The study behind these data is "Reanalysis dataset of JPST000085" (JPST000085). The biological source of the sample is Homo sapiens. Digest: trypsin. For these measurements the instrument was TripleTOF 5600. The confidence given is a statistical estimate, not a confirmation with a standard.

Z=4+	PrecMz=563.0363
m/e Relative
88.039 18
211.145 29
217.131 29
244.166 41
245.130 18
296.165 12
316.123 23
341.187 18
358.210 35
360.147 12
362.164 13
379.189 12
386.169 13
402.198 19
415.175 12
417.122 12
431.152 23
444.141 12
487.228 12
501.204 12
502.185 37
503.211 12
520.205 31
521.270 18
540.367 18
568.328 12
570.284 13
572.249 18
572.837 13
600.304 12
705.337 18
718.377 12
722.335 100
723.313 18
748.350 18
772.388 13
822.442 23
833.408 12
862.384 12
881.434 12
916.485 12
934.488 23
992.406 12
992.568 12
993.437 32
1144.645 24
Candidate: EGFDALDPFIPILVSNYNPK
Estimated confidence: fairly confident
Other possibilities: none
Molecular formula: C106H157N23O31
Calculated monoisotopic mass: 2248.1416 Da
Bonds covered: 7 of 19
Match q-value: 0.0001
Source protein: Small ribosomal subunit protein mS29 (DAP3, P51398)
Species: Homo sapiens
Residues whose order the peaks leave open: E1-A5, L6-I10, P11-I12, L13-V14, S15-N16, P19-K20
Ions assigned: [(88.039, "D immonium"), (211.145, "internal-IP"), (244.166, "y2"), (245.130, "internal-PF"), (316.123, "b3-H2O"), (341.187, "y3-NH3"), (358.210, "y3"), (402.198, "y7-H2O++"), (431.152, "b4-H2O"), (502.185, "b5-H2O"), (520.205, "b5"), (521.270, "y4"), (722.335, "y6"), (916.485, "y8-H2O"), (934.488, "y8"), (1144.645, "y10")]